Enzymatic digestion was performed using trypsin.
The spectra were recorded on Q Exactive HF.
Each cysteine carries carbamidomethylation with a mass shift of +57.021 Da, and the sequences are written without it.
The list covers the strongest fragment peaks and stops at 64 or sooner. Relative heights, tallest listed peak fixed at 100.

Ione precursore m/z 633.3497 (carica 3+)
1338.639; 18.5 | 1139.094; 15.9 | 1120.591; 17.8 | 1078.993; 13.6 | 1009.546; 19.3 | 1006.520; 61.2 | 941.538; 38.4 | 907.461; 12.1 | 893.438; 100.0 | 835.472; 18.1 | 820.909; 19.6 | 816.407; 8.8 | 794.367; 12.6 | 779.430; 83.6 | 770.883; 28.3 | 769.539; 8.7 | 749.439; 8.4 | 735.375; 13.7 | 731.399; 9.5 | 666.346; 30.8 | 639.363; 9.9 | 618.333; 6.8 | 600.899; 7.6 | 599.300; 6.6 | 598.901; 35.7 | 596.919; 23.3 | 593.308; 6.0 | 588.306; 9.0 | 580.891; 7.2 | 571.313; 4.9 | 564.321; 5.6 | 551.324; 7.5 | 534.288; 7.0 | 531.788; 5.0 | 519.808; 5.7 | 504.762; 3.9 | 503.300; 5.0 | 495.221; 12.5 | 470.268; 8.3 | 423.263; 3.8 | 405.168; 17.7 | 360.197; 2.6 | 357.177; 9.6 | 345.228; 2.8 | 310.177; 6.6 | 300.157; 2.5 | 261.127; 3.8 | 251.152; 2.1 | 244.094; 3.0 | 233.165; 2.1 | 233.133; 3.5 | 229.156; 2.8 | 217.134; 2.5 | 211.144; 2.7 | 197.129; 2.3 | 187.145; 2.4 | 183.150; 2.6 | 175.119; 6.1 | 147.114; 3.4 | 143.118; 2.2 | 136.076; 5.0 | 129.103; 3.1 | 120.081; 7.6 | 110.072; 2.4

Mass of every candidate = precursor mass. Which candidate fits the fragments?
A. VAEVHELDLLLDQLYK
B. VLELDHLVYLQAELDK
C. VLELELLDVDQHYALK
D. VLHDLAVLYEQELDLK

Final answer: A, VAEVHELDLLLDQLYK. b and y ions with a match: 10 for A, 1 for B, 1 for C and 1 for D.

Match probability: 99%
Peak identities: y1 = 147.114, y2 = 310.177, y3 = 423.263, y4 = 551.324, y5 = 666.346, y6 = 779.430, y8++ = 503.300, b3 = 300.157, b8 = 893.438, b9 = 1006.520, y1-H2O = 129.103, y4-NH3 = 534.288, a2 = 143.118, LDQ internal = 357.177, EVHE internal = 495.221, imm. H = 110.072, imm. Y = 136.076